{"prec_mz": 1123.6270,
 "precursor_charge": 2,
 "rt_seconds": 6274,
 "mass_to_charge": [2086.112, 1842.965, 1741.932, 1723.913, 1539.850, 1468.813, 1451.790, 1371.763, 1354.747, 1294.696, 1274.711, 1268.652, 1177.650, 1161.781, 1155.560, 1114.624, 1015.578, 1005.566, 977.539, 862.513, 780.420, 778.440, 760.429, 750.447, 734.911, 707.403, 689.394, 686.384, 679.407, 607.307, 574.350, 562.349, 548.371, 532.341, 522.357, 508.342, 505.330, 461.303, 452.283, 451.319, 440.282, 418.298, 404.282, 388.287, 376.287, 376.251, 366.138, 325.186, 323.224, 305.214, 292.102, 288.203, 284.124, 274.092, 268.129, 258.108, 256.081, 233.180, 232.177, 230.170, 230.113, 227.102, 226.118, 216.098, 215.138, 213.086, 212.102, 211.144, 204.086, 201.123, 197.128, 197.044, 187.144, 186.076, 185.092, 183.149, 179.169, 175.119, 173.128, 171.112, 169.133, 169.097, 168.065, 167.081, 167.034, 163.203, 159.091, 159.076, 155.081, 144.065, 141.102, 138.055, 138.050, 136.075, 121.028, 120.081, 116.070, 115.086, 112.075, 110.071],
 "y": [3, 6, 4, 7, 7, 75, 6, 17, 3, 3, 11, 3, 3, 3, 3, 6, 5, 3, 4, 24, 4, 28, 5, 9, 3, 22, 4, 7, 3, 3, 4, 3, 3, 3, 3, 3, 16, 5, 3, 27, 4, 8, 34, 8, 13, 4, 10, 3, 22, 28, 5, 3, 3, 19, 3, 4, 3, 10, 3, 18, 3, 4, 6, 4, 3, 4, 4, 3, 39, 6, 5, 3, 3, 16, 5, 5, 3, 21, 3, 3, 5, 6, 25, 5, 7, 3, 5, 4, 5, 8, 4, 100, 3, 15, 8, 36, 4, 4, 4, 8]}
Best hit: (tmtpro)-VTW(ox)APPPSIDLTNFLVR
How sure: 90%
Modifications: a TMTpro tag on the N-terminus and oxidation on W3
Elemental formula: C99[13C]7H165N23[15N]2O28
Calculated mass: 2245.2431 Da
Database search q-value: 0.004
Neutral mass: 2245.239 Da
Ions assigned: 1468.813 -> y13; 120.081 -> imm(F); 404.282 -> b1; 305.214 -> whole tag; 778.440 -> b4; 862.513 -> y7; 707.403 -> b3; 175.119 -> y1; 1371.763 -> y12; 505.330 -> b2; 376.287 -> a1; 1274.711 -> y11; 750.447 -> a4; 1723.913 -> y15-18; 686.384 -> y12^2+; 1539.850 -> y14; 1842.965 -> y16; 1451.790 -> y13-17; 1114.624 -> parent-18^2+; 159.091 -> imm(W); 760.429 -> b4-18; 1741.932 -> y15; 977.539 -> y8; 689.394 -> b3-18; 679.407 -> a3; 607.307 -> internal PPPSID; 734.911 -> y13^2+; 1177.650 -> y10

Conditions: This sample is of Homo sapiens origin. Cleaved with trypsin. Instrument: Orbitrap Exploris 480; fragmentation: HCD.